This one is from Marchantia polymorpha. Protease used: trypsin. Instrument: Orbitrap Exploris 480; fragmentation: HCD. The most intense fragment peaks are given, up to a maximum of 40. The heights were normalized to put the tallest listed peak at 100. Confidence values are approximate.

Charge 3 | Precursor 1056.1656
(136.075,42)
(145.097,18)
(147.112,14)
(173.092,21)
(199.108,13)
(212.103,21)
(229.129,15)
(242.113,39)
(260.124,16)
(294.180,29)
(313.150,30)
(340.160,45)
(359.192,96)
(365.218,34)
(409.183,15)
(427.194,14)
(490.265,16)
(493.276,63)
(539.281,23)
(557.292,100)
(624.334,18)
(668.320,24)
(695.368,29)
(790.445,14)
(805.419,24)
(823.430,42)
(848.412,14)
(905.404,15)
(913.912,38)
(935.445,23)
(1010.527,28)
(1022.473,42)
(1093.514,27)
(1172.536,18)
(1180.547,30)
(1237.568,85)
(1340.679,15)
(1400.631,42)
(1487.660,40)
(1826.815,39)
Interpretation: TASAPPVAQPTVGYPNQSYGSASSYQPTPDK
Confidence: 99%
Modified residues: none; Elemental formula: C139H208N36O49; Monoisotopic mass: 3165.4891 Da; Error: -4.5 ppm; Matched intensity: 93%; Bond coverage: 17 of 30; Protein: Vta1/callose synthase N-terminal domain-containing protein (AXG93_1130s1770, A0A176VHN6); Location: 428-458; Protein's organism: Marchantia polymorpha; Neutral mass: 3165.475 Da
Annotation:
136.075 → immonium Y
145.097 → a2
147.112 → y1
173.092 → b2
199.108 → internal PT
212.103 → internal PN
242.113 → b3-18
260.124 → b3
294.180 → internal PPV
313.150 → b4-18
340.160 → internal PNQ
359.192 → y3
365.218 → internal APPV
427.194 → internal PNQS
493.276 → internal PPVAQ
539.281 → y5-18
557.292 → y5
624.334 → b7
668.320 → y6-17
695.368 → b8
805.419 → b9-18
823.430 → b9
848.412 → y7
905.404 → y17-17^2
913.912 → y17^2
935.445 → y8
1022.473 → y9
1093.514 → y10
1172.536 → y22^2
1180.547 → y11
1237.568 → y12
1340.679 → b14
1400.631 → y13
1487.660 → y14
1826.815 → y17